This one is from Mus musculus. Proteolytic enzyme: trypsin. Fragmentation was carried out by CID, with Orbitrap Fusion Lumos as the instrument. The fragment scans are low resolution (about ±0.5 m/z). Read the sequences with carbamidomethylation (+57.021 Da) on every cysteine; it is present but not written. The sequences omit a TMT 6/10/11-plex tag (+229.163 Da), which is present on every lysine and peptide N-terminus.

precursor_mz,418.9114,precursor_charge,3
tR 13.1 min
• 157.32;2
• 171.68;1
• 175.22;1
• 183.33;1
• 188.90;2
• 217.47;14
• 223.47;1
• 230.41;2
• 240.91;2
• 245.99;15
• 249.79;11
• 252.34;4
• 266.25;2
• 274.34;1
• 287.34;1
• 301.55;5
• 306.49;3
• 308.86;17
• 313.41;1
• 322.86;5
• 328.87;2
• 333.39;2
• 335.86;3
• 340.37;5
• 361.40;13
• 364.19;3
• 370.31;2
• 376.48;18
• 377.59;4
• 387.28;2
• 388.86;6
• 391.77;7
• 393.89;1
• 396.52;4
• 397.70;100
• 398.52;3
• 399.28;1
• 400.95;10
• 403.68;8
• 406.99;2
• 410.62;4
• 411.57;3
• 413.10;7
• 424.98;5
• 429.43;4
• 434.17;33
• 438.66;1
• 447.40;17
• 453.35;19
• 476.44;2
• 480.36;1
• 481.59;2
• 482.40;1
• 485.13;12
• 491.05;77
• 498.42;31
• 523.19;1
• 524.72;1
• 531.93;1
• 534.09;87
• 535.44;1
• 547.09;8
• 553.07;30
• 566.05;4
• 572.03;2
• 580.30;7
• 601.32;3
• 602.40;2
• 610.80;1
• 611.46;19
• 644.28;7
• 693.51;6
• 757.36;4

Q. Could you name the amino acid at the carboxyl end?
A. The residue is arginine (R).

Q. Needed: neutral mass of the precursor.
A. 1253.712 Da, where the mass equals 3 times (m/z − 1.00728).

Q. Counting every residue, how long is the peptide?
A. 9 residues long.

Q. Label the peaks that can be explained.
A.
  361.40 y3 +SVR
  498.42 y4 +H
  249.79 y4^2
  611.46 y5 +L
  306.49 y5^2
  485.13 y8^2 +M(ox)PL
  434.17 b2 +GM(ox)
  322.86 b4^2 +PL
  491.05 b7^2 +LHS

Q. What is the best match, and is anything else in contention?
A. GM(ox)PLLHSVR
Assignment confidence: near certain
Next best: n/a

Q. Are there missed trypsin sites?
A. Missed cleavages: none.

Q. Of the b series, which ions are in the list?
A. b2, b4 and b7.

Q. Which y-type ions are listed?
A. y3, y4, y5 and y8.

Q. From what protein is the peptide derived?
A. Long-chain fatty acid transport protein 5 (Slc27a5, Q4LDG0), residues 209 to 217.